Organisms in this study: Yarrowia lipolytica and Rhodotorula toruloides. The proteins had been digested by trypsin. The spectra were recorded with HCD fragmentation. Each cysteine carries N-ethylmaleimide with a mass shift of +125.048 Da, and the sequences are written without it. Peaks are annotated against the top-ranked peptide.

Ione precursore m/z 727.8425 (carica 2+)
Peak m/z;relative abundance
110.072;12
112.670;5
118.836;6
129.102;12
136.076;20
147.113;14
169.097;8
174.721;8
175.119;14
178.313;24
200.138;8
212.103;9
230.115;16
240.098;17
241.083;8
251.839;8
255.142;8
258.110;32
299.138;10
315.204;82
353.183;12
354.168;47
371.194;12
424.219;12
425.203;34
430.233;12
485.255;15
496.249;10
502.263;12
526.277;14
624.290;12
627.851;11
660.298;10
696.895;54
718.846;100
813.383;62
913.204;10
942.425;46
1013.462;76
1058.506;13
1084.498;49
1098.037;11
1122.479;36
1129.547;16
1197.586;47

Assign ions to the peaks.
{"147.11": "y1", "315.20": "y3", "430.23": "y4", "813.38": "y7", "942.43": "y8", "1013.46": "y9", "1084.50": "y10", "1197.59": "y11", "258.11": "b2", "371.19": "b3", "129.10": "y1-H2O", "240.10": "b2-H2O", "241.08": "b2-NH3", "353.18": "b3-H2O", "354.17": "b3-NH3", "424.22": "b4-H2O", "425.20": "b4-NH3", "1122.48": "b10-H2O", "230.12": "a2", "718.85": "parent-H2O^2", "169.10": "int(PA)", "136.08": "Imm-Y"}

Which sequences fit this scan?
QELAAEGYYDPAK
Posterior probability: 0.99

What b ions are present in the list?
b2 and b3.

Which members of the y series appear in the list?
y1, y3, y4, y7, y8, y9, y10 and y11.

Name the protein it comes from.
Sec14-like protein (Rt10032_c07g3282, A0A511KH67, Rhodotorula toruloides), residues 28 to 40; the same sequence is also encoded elsewhere (other genes: 2).